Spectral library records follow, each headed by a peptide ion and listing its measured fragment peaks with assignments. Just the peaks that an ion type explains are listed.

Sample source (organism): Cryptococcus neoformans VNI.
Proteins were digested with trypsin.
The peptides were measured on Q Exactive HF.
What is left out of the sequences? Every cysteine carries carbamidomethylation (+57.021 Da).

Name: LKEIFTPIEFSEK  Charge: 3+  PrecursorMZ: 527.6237
70.066 948 imm. P
74.061 484 y(1)^2
84.081 161 imm. K-17
86.097 999 imm. L/I
102.055 103 imm. E
120.081 787 imm. F
129.102 405 y(1)-18
130.086 48 y(1)-17
147.113 166 y(1)
183.149 354 internal-PI-28
207.112 37 internal-FS-28
211.144 144 internal-PI
215.139 42 internal-EI-28
221.128 36 internal-FT-28
235.107 44 internal-FS
242.186 92 b(2)
243.133 52 internal-EI
249.123 52 internal-FT
258.144 55 y(2)-18
276.155 57 y(2)
340.186 79 internal-PIE
357.711 40 b(6)-18^2
363.186 163 y(3)
366.717 65 b(6)^2
371.228 72 b(3)
390.201 45 internal-EIF
406.239 41 b(7)-18^2
415.242 56 b(7)^2
425.220 642 y(7)^2
456.316 33 a(4)
475.743 42 y(8)^2
484.311 55 b(4)
491.248 41 internal-EIFT
510.255 291 y(4)
518.296 77 internal-KEIF
603.386 35 a(5)
621.288 88 y(5)-18
631.379 154 b(5)
639.297 561 y(5)
714.416 53 b(6)-18
732.428 152 b(6)
752.381 172 y(6)
849.433 236 y(7)
Est. probability: 0.99

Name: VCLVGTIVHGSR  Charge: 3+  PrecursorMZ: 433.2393
72.081 999 imm. V
74.061 41 imm. T
86.097 834 imm. L/I
110.072 42 imm. H
133.043 29 imm. C(cam)
175.119 39 y(1)
185.165 237 internal-LV-28
187.144 58 internal-TI-28
213.160 101 internal-LV
215.139 32 internal-TI
228.619 24 y(4)^2
232.111 92 a(2)
240.134 22 internal-VGT-18
246.127 144 internal-CL-28
258.145 27 internal-VGT
260.106 284 b(2)
274.122 105 internal-CL
319.172 85 y(3)
371.227 31 internal-LVGT
373.190 89 b(3)
404.725 25 y(8)-18^2
413.729 129 y(8)^2
456.230 124 y(4)
463.263 104 y(9)^2
519.805 87 y(10)^2
555.299 116 y(5)
599.823 28 y(11)^2
600.325 29 y(11)^2+i
668.384 36 y(6)
826.453 62 y(8)
Est. probability: 0.99

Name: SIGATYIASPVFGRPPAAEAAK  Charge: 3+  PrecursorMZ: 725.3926
70.066 132 imm. P
72.081 50 imm. V
74.061 26 y(1)^2
84.081 26 imm. K-17
86.097 125 imm. L/I
120.081 27 imm. F
129.102 53 y(1)-18
130.086 22 y(1)-17
136.076 51 imm. Y
145.097 91 y(3)^2
147.113 112 y(1)
171.112 21 internal-IG
173.092 186 internal-AT
173.128 999 a(2)
185.092 23 internal-SP
201.123 407 b(2)
212.103 35 internal-GAT-18
218.150 28 y(2)
230.113 65 internal-GAT
237.123 34 internal-TY-28
258.145 287 b(3)
265.118 39 internal-TY
284.160 22 internal-SPV
289.187 25 y(3)
301.187 98 a(4)
311.171 37 b(4)-18
329.181 147 b(4)
393.176 55 internal-GATY
402.234 23 a(5)
412.219 98 b(5)-18
430.229 73 b(5)
575.282 74 b(6)-18
593.291 43 b(6)
655.864 48 y(13)^2
699.379 96 y(14)^2
734.898 153 y(15)^2
754.406 21 y(8)
791.440 105 y(16)^2
872.970 22 y(17)^2
Est. probability: 0.99

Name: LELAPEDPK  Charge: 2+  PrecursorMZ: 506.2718
70.066 56 imm. P
84.081 67 imm. K-17
86.097 936 imm. L/I
101.108 20 imm. K
102.055 38 imm. E
129.102 105 y(1)-18
130.086 40 y(1)-17
147.113 109 y(1)
157.134 38 internal-LA-28
185.128 63 internal-LA
215.139 718 a(2)
226.155 49 y(2)-18
243.134 999 b(2)
244.165 609 y(2)
293.147 51 y(5)^2
314.171 54 internal-ELA
342.129 232 internal-PED
342.163 18 y(3)-17
356.218 257 b(3)
359.193 34 y(3)
399.260 39 a(4)
413.166 59 internal-APED
427.255 94 b(4)
585.288 493 y(5)
656.324 208 y(6)
769.409 286 y(7)
Est. probability: 0.99

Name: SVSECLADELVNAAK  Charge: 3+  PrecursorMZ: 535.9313
60.045 26 a(1)
72.081 461 imm. V
84.045 54 imm. E-18
84.081 32 imm. K-17
86.097 999 imm. L/I
87.056 28 imm. N
88.040 41 imm. D
102.055 165 imm. E
129.102 68 y(1)-18
130.086 36 y(1)-17
133.043 63 imm. C(cam)
147.113 119 y(1)
159.113 602 a(2)
185.128 27 internal-LA
187.071 78 internal-AD
187.108 418 b(2)
189.087 27 internal-SE-28
217.082 87 internal-SE
218.150 67 y(2)
245.077 85 internal-DE
246.126 34 internal-CL-28
274.122 35 internal-CL
285.155 35 internal-VNA
289.187 61 y(3)
358.162 23 internal-DEL
377.112 125 internal-SEC
385.172 25 b(4)-18
386.204 30 y(4)-17
403.229 191 y(4)
460.187 22 internal-CLAD
490.197 31 internal-SECL
502.298 344 y(5)
545.201 42 b(5)-18
563.212 88 b(5)
615.381 150 y(6)
658.288 35 b(6)-18
676.299 31 b(6)
744.425 48 y(7)
859.454 43 y(8)
Est. probability: 0.99

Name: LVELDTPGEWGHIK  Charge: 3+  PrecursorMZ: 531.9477
70.066 180 imm. P
72.081 331 imm. V
74.061 74 y(1)^2
84.045 25 imm. E-18
84.081 27 imm. K-17
86.097 845 imm. L/I
88.040 20 imm. D
102.055 57 imm. E
110.071 39 imm. H
129.102 83 y(1)-18
130.086 26 y(1)-17
147.113 117 y(1)
155.081 28 internal-PG
159.092 57 imm. W
185.165 999 a(2)
189.087 59 internal-DT-28
201.124 37 internal-VE-28
213.160 402 b(2)
215.139 160 internal-EL-28
217.082 79 internal-DT
225.123 87 internal-EL-18
229.118 119 internal-VE
243.134 62 internal-EL
260.196 47 y(2)
284.124 31 internal-PGE
312.154 16 internal-LDT-18
330.165 40 internal-LDT
340.150 97 internal-ELD-18
342.202 70 b(3)
358.160 60 internal-ELD
397.257 20 y(3)
454.276 62 y(4)
457.229 17 internal-VELD
459.208 65 internal-ELDT
462.240 157 y(8)^2
512.764 36 y(9)^2
570.314 20 b(5)
626.819 25 y(11)^2
640.355 62 y(5)
671.362 16 b(6)
682.334 42 y(12)-18^2
691.341 44 y(12)^2
826.423 20 y(7)
923.475 52 y(8)
Est. probability: 0.99